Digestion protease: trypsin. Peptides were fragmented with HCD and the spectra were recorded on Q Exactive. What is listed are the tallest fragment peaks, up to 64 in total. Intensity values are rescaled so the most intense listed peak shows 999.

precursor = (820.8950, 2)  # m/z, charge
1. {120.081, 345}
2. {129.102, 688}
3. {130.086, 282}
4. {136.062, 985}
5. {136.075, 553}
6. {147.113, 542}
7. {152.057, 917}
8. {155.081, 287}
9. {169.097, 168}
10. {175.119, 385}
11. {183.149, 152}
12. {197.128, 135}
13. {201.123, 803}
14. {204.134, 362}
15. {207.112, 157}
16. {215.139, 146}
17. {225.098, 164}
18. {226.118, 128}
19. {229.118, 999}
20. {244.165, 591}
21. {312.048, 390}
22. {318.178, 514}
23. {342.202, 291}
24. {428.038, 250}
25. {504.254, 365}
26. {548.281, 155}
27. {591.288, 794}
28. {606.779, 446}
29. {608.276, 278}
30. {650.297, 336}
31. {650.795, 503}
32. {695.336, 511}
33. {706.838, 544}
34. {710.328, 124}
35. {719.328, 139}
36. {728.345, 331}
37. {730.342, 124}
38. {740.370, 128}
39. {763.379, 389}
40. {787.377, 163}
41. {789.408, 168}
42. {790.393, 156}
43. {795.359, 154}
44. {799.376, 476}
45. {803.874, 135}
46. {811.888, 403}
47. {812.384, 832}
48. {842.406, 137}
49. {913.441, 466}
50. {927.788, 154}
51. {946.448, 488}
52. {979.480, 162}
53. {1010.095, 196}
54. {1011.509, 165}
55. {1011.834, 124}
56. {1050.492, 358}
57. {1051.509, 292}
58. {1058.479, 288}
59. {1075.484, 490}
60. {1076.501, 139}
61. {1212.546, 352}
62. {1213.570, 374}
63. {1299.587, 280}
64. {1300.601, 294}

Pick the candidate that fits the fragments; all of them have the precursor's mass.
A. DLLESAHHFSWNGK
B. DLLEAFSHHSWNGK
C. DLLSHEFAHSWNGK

C
Count the b and y ions that match: 13 for A, 15 for B and 22 for C.

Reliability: 99%
Fragment ions:
- 120.081: imm. F
- 129.102: y1-H2O
- 130.086: y1-NH3
- 147.113: y1
- 201.123: a2
- 204.134: y2
- 225.098: int(SH)
- 229.118: b2
- 318.178: y3
- 342.202: b3
- 504.254: y4
- 548.281: b5-H2O
- 591.288: y5
- 606.779: y10^2
- 650.297: y11^2
- 650.795: y11^2 M+1
- 695.336: b6
- 706.838: y12^2
- 710.328: y6-H2O
- 719.328: b12^2
- 728.345: y6
- 763.379: y13^2
- 799.376: y7
- 811.888: p-H2O^2
- 812.384: p-NH3^2
- 842.406: b7
- 913.441: b8
- 946.448: y8
- 1050.492: b9
- 1058.479: y9-NH3
- 1075.484: y9
- 1212.546: y10
- 1299.587: y11
- 1300.601: y11 M+1